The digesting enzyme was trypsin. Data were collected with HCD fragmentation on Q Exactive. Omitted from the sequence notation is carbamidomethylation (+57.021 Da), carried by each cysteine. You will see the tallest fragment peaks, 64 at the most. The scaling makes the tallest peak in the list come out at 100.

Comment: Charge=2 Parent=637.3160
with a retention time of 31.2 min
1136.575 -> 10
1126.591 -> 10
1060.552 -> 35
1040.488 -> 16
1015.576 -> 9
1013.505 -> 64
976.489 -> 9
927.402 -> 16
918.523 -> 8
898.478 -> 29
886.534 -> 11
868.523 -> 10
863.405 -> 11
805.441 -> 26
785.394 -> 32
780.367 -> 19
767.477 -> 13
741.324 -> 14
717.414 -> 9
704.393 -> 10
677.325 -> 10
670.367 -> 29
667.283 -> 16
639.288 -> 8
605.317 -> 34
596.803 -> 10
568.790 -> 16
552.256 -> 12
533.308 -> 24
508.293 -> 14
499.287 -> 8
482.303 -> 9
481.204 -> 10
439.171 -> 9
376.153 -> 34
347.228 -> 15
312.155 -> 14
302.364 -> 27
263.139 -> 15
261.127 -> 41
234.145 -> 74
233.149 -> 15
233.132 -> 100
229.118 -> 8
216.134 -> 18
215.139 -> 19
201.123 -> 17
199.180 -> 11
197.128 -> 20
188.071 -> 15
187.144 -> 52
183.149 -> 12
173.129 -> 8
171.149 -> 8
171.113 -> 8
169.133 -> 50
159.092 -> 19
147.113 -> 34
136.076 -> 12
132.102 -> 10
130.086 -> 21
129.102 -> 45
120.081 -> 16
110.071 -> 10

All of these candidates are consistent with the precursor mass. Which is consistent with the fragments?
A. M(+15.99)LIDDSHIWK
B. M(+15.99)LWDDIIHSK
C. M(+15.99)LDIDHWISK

The peptide is M(+15.99)LDIDHWISK (C).

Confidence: 99%
Matched peaks:
* 233.132 = a2
* 234.145 = y2
* 1013.505 = y8
* 129.102 = y1-H2O
* 261.127 = b2
* 376.153 = b3
* 605.317 = prec-CH4SO^2
* 147.113 = y1
* 785.394 = y6
* 898.478 = y7
* 670.367 = y5
* 533.308 = y4
* 130.086 = y1-NH3
* 197.128 = b2-CH4SO
* 159.092 = W immonium
* 216.134 = y2-H2O
* 201.123 = IS internal
* 1040.488 = b8
* 927.402 = b7
* 347.228 = y3
* 741.324 = b6
* 312.155 = b3-CH4SO
* 552.256 = IDHW internal
* 863.405 = b7-CH4SO
* 110.071 = H immonium
* 1126.591 = y9
* 481.204 = DIDH internal
* 677.325 = b6-CH4SO
* 439.171 = DHW internal
* 976.489 = b8-CH4SO
* 173.129 = IS-CO internal
* 229.118 = LD internal